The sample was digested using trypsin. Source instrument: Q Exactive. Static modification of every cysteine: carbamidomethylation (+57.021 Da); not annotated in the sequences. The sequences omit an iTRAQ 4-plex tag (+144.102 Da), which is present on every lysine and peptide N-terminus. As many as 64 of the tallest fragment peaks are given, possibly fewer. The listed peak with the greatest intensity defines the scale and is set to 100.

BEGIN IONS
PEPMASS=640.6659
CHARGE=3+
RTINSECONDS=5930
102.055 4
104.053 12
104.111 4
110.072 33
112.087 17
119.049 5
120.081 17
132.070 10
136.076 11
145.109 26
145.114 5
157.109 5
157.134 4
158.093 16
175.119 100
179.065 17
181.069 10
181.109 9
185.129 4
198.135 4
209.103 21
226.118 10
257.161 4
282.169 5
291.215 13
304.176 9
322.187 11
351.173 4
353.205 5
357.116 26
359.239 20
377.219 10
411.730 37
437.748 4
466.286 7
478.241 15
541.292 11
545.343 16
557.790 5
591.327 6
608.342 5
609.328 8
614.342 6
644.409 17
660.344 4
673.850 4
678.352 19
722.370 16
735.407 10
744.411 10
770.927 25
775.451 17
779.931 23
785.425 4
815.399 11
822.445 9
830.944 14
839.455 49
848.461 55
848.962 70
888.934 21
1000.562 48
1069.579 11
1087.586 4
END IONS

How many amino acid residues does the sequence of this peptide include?
It contains 15 residues.

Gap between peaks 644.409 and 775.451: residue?
They sit 131.042 apart, and that matches methionine (M) (residue mass 131.040).

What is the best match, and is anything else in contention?
HAIMRS(+79.97)PQMVSAIVR [99%]

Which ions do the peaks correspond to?
175.119 = y(1), 1000.562 = y(9), 411.730 = b(6)-H3PO4(2+), 110.072 = H immonium, 145.109 = tag ion, 770.927 = y(14)-H3PO4(2+), 112.087 = R-NH3 immonium, 644.409 = y(6), 775.451 = y(7), 158.093 = y(1)-NH3, 545.343 = y(5), 104.053 = M immonium, 815.399 = b(13)-NH3(2+), 1069.579 = y(10)-H3PO4, 377.219 = b(5)(2+), 466.286 = b(3), 157.109 = y(1)-H2O, 282.169 = b(1), 353.205 = b(2), 257.161 = y(2)-NH3

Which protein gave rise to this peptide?
Catenin beta-1 (Ctnnb1, Q02248), residues 186 to 200.

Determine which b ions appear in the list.
b1, b2, b3 and b5.